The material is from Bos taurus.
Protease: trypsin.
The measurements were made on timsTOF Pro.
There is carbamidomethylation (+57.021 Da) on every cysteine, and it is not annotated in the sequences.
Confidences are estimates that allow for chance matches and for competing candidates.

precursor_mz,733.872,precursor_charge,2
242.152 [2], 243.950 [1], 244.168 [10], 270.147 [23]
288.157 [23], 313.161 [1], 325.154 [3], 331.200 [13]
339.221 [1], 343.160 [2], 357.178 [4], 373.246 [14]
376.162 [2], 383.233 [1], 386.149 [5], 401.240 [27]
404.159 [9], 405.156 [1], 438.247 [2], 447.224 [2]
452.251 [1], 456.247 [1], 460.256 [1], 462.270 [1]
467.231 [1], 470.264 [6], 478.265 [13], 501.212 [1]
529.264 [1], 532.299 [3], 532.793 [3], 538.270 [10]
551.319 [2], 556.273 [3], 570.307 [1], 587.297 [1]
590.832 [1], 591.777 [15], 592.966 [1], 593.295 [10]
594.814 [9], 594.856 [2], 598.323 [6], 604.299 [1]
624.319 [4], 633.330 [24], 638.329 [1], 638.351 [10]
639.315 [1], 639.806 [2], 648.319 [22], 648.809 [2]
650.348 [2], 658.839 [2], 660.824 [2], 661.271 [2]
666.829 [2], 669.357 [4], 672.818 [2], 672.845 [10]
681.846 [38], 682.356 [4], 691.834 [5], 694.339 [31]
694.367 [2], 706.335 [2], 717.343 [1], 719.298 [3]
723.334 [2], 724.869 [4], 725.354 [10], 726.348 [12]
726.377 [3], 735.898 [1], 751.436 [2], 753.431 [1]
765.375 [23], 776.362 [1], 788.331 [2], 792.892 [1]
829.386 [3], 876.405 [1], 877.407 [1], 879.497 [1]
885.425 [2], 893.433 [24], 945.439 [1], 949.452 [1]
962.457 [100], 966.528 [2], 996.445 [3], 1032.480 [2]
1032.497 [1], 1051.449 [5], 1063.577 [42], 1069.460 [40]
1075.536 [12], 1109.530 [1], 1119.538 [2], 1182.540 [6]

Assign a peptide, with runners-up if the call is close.
NSW(ox)PSQISLQYK, 90%

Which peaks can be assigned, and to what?
376.162 a3 | 386.149 b3-18 | 404.159 b3 | 501.212 b4 | 532.299 y9^2+ | 551.319 y4 | 624.319 y10-18^2+ | 633.330 y10^2+ | 638.351 y5 | 724.869 precursor-18^2+ | 725.354 precursor-17^2+ | 751.436 y6 | 829.386 b7 | 879.497 y7 | 966.528 y8 | 1063.577 y9

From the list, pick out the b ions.
b3, b4 and b7.

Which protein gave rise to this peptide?
Chymotrypsin-like elastase family member 1 (CELA1, Q28153), residues 36 to 47.

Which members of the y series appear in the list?
y4, y5, y6, y7, y8, y9 and y10.